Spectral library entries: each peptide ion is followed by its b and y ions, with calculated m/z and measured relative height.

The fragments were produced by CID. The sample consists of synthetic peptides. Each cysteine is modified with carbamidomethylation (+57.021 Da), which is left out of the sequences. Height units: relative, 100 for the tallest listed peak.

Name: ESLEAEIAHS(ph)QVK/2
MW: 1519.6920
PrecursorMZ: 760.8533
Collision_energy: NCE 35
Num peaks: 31
217.082 2 b2
246.181 19 y2
330.166 14 b3
374.240 9 y3
375.171 4 y6^2
431.713 5 y7^2
459.209 14 b4
490.738 4 b9^2
496.234 9 y8^2
530.246 13 b5
531.753 25 y9^2
541.238 36 y4
574.237 11 b10^2
596.274 100 y10^2
638.266 9 b11^2
652.816 38 y11^2
659.288 19 b6
678.297 31 y5
687.800 18 b12^2
696.332 69 y12^2
749.334 70 y6
772.372 7 b7
843.409 12 b8
862.418 42 y7
980.468 26 b9
991.461 11 y8
1062.498 28 y9
1147.467 4 b10
1191.541 4 y10
1275.525 2 b11
1374.594 18 b12

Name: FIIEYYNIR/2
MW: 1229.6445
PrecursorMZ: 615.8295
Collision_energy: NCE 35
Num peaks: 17
261.160 33 b2
288.203 6 y2
374.244 12 b3
402.246 15 y3
429.211 1 y6^2
485.753 25 y7^2
503.286 15 b4
542.295 3 y8^2
565.309 30 y4
666.350 11 b5
728.373 45 y5
829.413 9 b6
857.415 56 y6
943.456 3 b7
970.499 100 y7
1056.540 4 b8
1083.583 21 y8

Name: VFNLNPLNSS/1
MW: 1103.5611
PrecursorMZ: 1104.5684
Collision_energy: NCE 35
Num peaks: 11
474.271 8 b4
517.262 76 y5
588.314 19 b5
631.305 16 y6
685.367 15 b6
744.389 10 y7
798.451 24 b7
858.432 10 y8
912.494 57 b8
999.526 100 b9
1005.500 3 y9

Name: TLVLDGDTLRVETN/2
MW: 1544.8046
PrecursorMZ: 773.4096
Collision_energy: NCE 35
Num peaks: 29
234.108 13 y2
314.207 20 b3
363.151 9 y3
427.292 9 b4
462.219 16 y4
542.318 17 b5
542.803 7 b10^2
592.338 7 b11^2
599.340 4 b6
616.810 12 y11^2
618.321 56 y5
656.859 36 b12^2
666.344 26 y12^2
707.383 100 b13^2
714.367 12 b7
722.886 2 y13^2
731.405 16 y6
815.415 12 b8
832.452 16 y7
928.499 26 b9
947.479 7 y8
1004.501 42 y9
1084.600 71 b10
1119.528 43 y10
1183.668 57 b11
1232.612 30 y11
1312.711 84 b12
1331.680 10 y12
1413.758 6 b13

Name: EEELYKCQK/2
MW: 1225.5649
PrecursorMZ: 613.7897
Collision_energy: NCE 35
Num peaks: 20
259.092 13 b2
275.171 6 y2
363.684 4 y5^2
388.135 18 b3
420.226 15 y6^2
435.202 49 y3
476.708 5 b7^2
484.747 82 y7^2
501.219 11 b4
540.737 30 b8^2
549.268 68 y8^2
563.297 78 y4
664.282 9 b5
726.360 100 y5
792.377 4 b6
839.444 45 y6
952.408 8 b7
968.487 24 y7
1080.467 22 b8
1097.530 32 y8

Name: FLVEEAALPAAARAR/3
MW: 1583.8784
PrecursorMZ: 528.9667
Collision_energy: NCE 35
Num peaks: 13
261.160 13 b2
356.714 2 y7^2
360.228 3 b3
413.256 2 y8^2
448.775 7 y9^2
484.293 6 y10^2
489.271 2 b4
548.815 10 y11^2
613.336 37 y12^2
618.313 1 b5
662.870 100 y13^2
689.350 2 b6
719.412 3 y14^2

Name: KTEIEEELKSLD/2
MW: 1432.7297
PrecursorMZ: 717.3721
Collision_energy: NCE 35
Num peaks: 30
230.150 2 b2
247.129 5 y2
334.161 4 y3
359.193 4 b3
365.685 1 b6^2
417.216 2 y7^2
430.206 2 b7^2
462.256 11 y4
472.277 17 b4
481.737 2 y8^2
486.748 4 b8^2
538.280 15 y9^2
550.795 7 b9^2
575.340 19 y5
594.311 21 b10^2
601.319 19 b5
602.801 9 y10^2
650.853 100 b11^2
653.325 10 y11^2
704.383 12 y6
730.362 9 b6
833.425 24 y7
859.404 26 b7
962.468 16 y8
972.488 51 b8
1075.552 13 y9
1100.583 34 b9
1187.615 7 b10
1204.594 10 y10
1305.642 17 y11